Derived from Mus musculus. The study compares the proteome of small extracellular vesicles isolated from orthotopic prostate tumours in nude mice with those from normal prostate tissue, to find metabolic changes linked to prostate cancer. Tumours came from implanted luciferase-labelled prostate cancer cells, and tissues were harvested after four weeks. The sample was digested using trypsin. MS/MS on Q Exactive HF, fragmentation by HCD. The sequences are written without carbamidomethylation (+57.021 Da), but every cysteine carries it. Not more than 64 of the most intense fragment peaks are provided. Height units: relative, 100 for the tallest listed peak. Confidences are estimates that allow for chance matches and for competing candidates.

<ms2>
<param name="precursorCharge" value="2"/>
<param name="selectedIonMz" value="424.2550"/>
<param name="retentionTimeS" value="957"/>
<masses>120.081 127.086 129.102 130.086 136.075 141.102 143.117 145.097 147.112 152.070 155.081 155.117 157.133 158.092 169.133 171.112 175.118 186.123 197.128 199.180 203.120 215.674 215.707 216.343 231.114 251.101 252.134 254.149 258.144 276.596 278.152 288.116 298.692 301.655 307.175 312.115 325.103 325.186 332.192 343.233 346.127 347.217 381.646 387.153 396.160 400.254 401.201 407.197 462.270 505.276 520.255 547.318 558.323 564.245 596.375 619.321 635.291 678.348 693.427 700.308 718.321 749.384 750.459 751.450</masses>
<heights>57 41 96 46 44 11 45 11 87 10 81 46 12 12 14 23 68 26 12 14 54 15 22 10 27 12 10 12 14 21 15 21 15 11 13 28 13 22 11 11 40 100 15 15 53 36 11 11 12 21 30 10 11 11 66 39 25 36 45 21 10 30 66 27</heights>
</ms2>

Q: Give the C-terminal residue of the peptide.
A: That is lysine (K).

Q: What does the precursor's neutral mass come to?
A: Using (m/z − 1.00728) × 2, the mass is 846.495 Da.

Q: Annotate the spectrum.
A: 147.11 (y1), 343.23 (y3), 400.25 (y4), 596.38 (y6), 298.69 (y6^2), 693.43 (y7), 347.22 (y7^2), 155.08 (b2), 252.13 (b3), 505.28 (b6), 129.10 (y1-H2O), 130.09 (y1-NH3), 127.09 (a2), 254.15 (int. PVG)

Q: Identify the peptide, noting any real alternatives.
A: PGPPVGPVK
Match probability: 0.99
Close rivals: none close